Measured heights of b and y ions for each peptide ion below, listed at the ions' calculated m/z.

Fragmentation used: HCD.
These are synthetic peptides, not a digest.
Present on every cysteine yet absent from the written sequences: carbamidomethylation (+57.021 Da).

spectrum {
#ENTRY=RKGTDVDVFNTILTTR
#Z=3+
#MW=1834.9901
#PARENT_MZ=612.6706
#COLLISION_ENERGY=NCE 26
m/z  Int.  Annotation
175.119  0.030  y1
276.167  0.070  y2
279.653  0.040  b5(2+)
302.195  0.030  y5(2+)
329.188  0.090  b6(2+)
352.719  0.020  y6(2+)
377.214  0.330  y3
386.701  0.540  b7(2+)
409.740  0.050  y7(2+)
436.235  0.630  b8(2+)
483.274  0.090  y8(2+)
490.298  1.000  y4
509.769  0.320  b9(2+)
558.299  0.100  b5
566.791  0.280  b10(2+)
603.382  0.590  y5
617.315  0.410  b11(2+)
657.368  0.120  b6
673.857  0.200  b12(2+)
704.430  0.530  y6
730.399  0.070  b13(2+)
772.395  0.410  b7
780.923  0.010  b14(2+)
818.473  0.760  y7
871.463  0.390  b8
965.541  0.420  y8
1018.532  0.170  b9
1064.610  0.050  y9
1132.575  0.050  b10
1179.637  0.030  y10
1233.622  0.020  b11
}

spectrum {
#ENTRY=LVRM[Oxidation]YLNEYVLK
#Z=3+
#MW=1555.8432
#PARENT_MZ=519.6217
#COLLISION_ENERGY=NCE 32
m/z  Int.  Annotation
147.113  0.200  y1
213.160  0.070  b2
258.652  0.040  b4(2+)
260.197  0.300  y2
326.189  1.000  y5(2+)
340.183  0.120  b5(2+)
359.265  0.150  y3
369.261  0.040  b3
396.725  0.020  b6(2+)
453.747  0.030  b7(2+)
516.296  0.120  b4
518.268  0.040  b8(2+)
522.329  0.230  y4
599.800  0.020  b9(2+)
651.371  0.360  y5
672.853  0.160  y10(2+)
679.360  0.580  b5
722.387  0.140  y11(2+)
765.414  0.610  y6
792.444  0.120  b6
878.498  0.050  y7
906.487  0.040  b7
1035.529  0.050  b8
1198.593  0.030  b9
1297.661  0.010  b10
}

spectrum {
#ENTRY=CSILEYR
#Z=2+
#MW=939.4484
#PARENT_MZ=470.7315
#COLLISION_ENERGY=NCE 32
m/z  Int.  Annotation
175.119  0.190  y1
248.070  0.320  b2
290.658  0.020  y4(2+)
338.182  0.620  y2
361.154  0.120  b3
467.225  0.390  y3
580.309  1.000  y4
693.393  0.680  y5
780.425  0.420  y6
}

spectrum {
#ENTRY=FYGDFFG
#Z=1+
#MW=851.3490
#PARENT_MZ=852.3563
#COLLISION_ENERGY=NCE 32
m/z  Int.  Annotation
223.108  0.480  y2
311.139  0.760  b2
368.160  0.310  b3
370.176  0.100  y3
483.187  1.000  b4
485.203  0.020  y4
630.256  0.260  b5
705.288  0.020  y6
777.324  0.020  b6
}

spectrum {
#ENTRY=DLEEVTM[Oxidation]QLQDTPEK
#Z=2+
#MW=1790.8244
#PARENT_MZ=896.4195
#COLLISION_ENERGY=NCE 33
m/z  Int.  Annotation
147.113  0.140  y1
229.118  0.770  b2
276.155  0.090  y2
358.161  0.580  b3
373.208  1.000  y3
474.256  0.460  y4
487.203  0.440  b4
553.263  0.020  y9(2+)
586.272  0.100  b5
589.283  0.260  y5
687.320  0.060  b6
717.341  0.230  y6
830.425  0.290  y7
834.355  0.070  b7
958.484  0.210  y8
962.414  0.020  b8
1075.498  0.020  b9
1105.519  0.150  y9
1206.567  0.380  y10
1305.635  0.140  y11
1434.678  0.040  y12
}

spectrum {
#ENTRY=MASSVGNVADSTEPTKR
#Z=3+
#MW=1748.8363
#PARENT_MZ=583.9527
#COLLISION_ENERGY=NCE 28
m/z  Int.  Annotation
175.119  0.040  y1
203.085  0.300  b2
290.117  0.060  b3
501.314  0.130  y4
502.754  0.070  y9(2+)
552.288  0.030  y10(2+)
609.310  0.090  y11(2+)
630.357  0.030  y5
637.820  0.450  y12(2+)
687.355  0.200  y13(2+)
730.871  0.200  y14(2+)
774.387  1.000  y15(2+)
809.905  0.360  y16(2+)
818.437  0.120  y7
933.464  0.160  y8
1004.501  0.260  y9
1103.569  0.030  y10
1274.634  0.040  y12
}

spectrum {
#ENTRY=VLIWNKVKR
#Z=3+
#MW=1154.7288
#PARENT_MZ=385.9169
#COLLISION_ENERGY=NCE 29
m/z  Int.  Annotation
152.111  0.010  y2(2+)
175.119  0.660  y1
213.160  0.280  b2
265.692  0.020  y4(2+)
303.214  0.240  y2
322.714  0.110  y5(2+)
402.282  0.180  y3
415.753  0.840  y6(2+)
427.268  0.050  b7(2+)
472.295  1.000  y7(2+)
528.837  0.450  y8(2+)
530.377  0.200  y4
644.420  0.570  y5
830.500  0.310  y6
943.584  0.020  y7
}

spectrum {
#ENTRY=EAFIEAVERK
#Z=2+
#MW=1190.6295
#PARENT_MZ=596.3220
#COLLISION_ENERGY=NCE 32
m/z  Int.  Annotation
147.113  0.030  y1
201.087  0.490  b2
303.214  0.130  y2
348.155  0.450  b3
366.206  0.050  y6(2+)
422.748  0.140  y7(2+)
432.257  0.130  y3
461.239  0.060  b4
496.282  0.300  y8(2+)
531.325  0.210  y4
531.801  0.100  y9(2+)
590.282  0.020  b5
602.362  0.590  y5
661.319  0.010  b6
731.405  1.000  y6
844.489  0.400  y7
991.557  0.150  y8
1045.531  0.020  b9
1062.594  0.010  y9
}

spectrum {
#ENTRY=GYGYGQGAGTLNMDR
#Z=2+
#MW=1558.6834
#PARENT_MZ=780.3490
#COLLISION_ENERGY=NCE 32
m/z  Int.  Annotation
175.119  0.320  y1
221.092  0.310  b2
278.114  0.490  b3
290.146  0.070  y2
421.186  0.100  y3
441.177  0.050  b4
498.198  0.040  b5
531.753  0.030  y10(2+)
535.229  0.200  y4
560.264  0.020  y11(2+)
626.257  0.030  b6
641.796  0.020  y12(2+)
648.313  0.160  y5
670.307  0.030  y13(2+)
683.278  0.010  b7
749.361  0.140  y6
754.315  0.030  b8
806.383  0.650  y7
877.420  0.270  y8
934.441  1.000  y9
1062.500  0.200  y10
1119.521  0.770  y11
1282.584  0.060  y12
1339.606  0.140  y13
}

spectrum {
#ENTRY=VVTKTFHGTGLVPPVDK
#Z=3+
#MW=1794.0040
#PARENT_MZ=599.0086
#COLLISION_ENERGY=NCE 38
m/z  Int.  Annotation
147.113  0.180  y1
199.144  0.180  b2
262.140  0.240  y2
278.160  0.040  y5(2+)
300.192  0.010  b3
361.208  0.030  y3
407.235  0.020  b7(2+)
458.261  0.300  y4
486.269  0.030  b9(2+)
514.780  0.060  b10(2+)
529.334  0.010  b5
555.314  1.000  y5
560.311  0.040  y11(2+)
571.322  0.060  b11(2+)
620.856  0.020  b12(2+)
654.382  0.050  y6
684.370  0.030  y13(2+)
798.941  0.010  y15(2+)
824.488  0.030  y8
982.557  0.030  y10
1028.552  0.020  b10
1119.616  0.010  y11
1141.636  0.040  b11
}

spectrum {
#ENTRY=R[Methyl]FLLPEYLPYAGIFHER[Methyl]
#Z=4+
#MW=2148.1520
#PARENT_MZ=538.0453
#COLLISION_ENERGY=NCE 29
m/z  Int.  Annotation
189.135  0.040  y1
228.122  0.020  y3(2+)
301.656  0.040  y4(2+)
318.177  0.020  y2
321.210  0.040  b5(2+)
368.526  0.220  y9(3+)
385.732  0.040  b6(2+)
386.709  0.070  y6(2+)
406.221  0.020  y10(3+)
422.227  0.110  y7(2+)
431.277  0.170  b3
455.236  0.070  y3
467.263  0.020  b7(2+)
503.759  0.150  y8(2+)
535.940  0.100  y13(3+)
544.361  0.530  b4
552.285  1.000  y9(2+)
602.305  0.200  y4
608.827  0.110  y10(2+)
690.359  0.040  y11(2+)
715.389  0.040  y5
770.456  0.540  b6
772.410  0.220  y6
803.407  0.020  y13(2+)
843.447  0.370  y7
933.519  0.410  b7
1006.510  0.120  y8
1046.603  0.090  b8
1103.563  0.180  y9
}

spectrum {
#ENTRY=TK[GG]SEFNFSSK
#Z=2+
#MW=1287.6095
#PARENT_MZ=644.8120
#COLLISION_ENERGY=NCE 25
m/z  Int.  Annotation
147.113  0.030  y1
234.145  0.050  y2
321.177  0.080  y3
344.193  0.300  b2
431.225  0.060  b3
468.245  0.030  y4
560.267  0.020  b4
582.288  0.040  y5
594.288  0.150  y9(2+)
707.336  0.020  b5
729.357  0.100  y6
821.379  0.020  b6
858.399  0.140  y7
945.431  1.000  y8
1055.479  0.030  b8
1142.511  0.010  b9
}

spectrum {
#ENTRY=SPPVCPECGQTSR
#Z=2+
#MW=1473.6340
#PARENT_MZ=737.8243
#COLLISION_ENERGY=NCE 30
m/z  Int.  Annotation
175.119  0.010  y1
185.092  0.320  b2
262.151  0.010  y2
282.145  0.190  b3
363.199  0.060  y3
381.213  0.150  b4
467.706  0.030  y8(2+)
541.244  0.200  b5
547.721  0.160  y9(2+)
645.782  0.290  y11(2+)
694.308  0.890  y12(2+)
708.309  0.080  y6
837.352  0.040  y7
934.405  1.000  y8
1094.435  0.630  y9
1193.504  0.170  y10
1290.557  0.990  y11
}

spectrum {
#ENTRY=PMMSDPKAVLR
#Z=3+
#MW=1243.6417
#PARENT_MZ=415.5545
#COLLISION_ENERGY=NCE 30
m/z  Int.  Annotation
175.119  0.190  y1
229.101  0.330  b2
288.203  0.050  y2
293.705  0.130  y5(2+)
342.232  1.000  y6(2+)
360.141  0.090  b3
387.271  0.110  y3
399.745  0.010  y7(2+)
443.261  0.040  y8(2+)
447.173  0.030  b4
458.309  0.930  y4
508.781  0.100  y9(2+)
562.200  0.240  b5
574.302  0.090  y10(2+)
586.404  0.420  y5
683.456  0.120  y6
798.483  0.020  y7
885.515  0.040  y8
}